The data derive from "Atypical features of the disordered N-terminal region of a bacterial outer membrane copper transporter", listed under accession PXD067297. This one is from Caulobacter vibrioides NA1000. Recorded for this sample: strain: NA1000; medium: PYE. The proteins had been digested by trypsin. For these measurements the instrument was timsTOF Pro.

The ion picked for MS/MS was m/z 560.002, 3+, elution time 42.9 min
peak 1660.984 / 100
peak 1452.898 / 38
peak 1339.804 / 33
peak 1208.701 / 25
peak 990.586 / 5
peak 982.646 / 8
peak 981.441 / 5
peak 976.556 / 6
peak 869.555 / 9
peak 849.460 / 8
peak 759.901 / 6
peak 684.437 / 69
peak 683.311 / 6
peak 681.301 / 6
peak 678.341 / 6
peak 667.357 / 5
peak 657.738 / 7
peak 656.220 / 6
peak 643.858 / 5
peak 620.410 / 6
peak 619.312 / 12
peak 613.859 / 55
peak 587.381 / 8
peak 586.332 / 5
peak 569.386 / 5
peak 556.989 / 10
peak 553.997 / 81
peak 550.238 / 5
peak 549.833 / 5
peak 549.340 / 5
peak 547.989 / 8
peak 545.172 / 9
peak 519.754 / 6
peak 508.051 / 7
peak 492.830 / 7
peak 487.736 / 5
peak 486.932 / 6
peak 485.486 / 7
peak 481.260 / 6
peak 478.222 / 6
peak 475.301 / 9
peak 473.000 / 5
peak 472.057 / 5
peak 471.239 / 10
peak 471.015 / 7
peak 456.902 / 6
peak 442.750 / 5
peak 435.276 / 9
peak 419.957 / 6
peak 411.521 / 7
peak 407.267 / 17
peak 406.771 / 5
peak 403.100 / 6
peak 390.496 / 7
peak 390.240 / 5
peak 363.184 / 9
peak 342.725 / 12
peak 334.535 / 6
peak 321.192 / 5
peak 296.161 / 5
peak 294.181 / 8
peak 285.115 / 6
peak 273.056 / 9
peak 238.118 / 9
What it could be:
* QPLIEDLGKPLTVVR 0.99
Modifications: none
Calculated mass: 1676.9825 Da
Matched intensity: 48%
Source protein: Lysine--tRNA ligase (lysS, B8GXH3)
Position in protein: 127-141
Peaks accounted for: 587.381 [y5], 684.437 [y6 +P], 342.725 [y6^2+], 406.771 [y7^2+ +K], 869.555 [y8 +G], 435.276 [y8^2+], 982.646 [y9 +L], 549.340 [y10^2+ +D], 613.859 [y11^2+ +E], 1339.804 [y12 +I], 1452.898 [y13 +L], 569.386 [y5-H2O], 1208.701 [y11-H2O], 321.192 [b3-H2O], 678.341 [b6-H2O], 976.556 [b9-H2O], 553.997 [precursor-H2O^3+]